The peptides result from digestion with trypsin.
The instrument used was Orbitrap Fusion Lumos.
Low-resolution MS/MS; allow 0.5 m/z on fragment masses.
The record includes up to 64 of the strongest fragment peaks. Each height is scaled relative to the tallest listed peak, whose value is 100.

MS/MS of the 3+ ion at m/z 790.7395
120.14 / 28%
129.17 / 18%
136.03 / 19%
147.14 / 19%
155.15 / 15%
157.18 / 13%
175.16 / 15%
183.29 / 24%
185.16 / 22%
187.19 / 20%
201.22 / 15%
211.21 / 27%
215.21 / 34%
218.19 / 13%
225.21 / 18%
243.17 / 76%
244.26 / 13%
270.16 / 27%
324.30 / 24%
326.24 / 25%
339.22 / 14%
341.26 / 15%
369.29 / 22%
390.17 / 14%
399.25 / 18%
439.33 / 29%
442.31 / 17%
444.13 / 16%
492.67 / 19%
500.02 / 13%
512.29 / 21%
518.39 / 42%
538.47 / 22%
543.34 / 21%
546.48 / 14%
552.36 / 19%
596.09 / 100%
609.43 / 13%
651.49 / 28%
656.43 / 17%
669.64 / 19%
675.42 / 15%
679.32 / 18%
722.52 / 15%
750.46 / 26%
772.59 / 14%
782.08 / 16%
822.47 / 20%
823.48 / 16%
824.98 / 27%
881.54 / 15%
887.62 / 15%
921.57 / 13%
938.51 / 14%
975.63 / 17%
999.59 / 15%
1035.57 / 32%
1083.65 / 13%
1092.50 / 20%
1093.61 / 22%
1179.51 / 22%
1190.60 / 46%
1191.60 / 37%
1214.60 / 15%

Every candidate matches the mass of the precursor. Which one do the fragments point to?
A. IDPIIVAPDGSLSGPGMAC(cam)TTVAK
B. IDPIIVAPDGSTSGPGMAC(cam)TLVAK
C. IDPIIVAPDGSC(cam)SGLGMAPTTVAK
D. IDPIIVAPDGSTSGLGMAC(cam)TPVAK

Answer: A
Compare the matched b and y ions: 18 for A, 12 for B, 8 for C and 12 for D.

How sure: 99%
Fragment assignments: {"y1-H2O": 129.17, "y1": 147.14, "a2 or y2-NH3": 201.22, "b2-H2O": 211.21, "y2": 218.19, "b3": 326.24, "b4": 439.33, "y10^2+": 518.39, "b5": 552.36, "b12^2+": 596.09, "b6": 651.49, "y6": 679.32, "b7": 722.52, "y7": 750.46, "y17^2+": 824.98, "y8": 881.54, "y9": 938.51, "y10": 1035.57, "y11": 1092.50, "y12": 1179.51}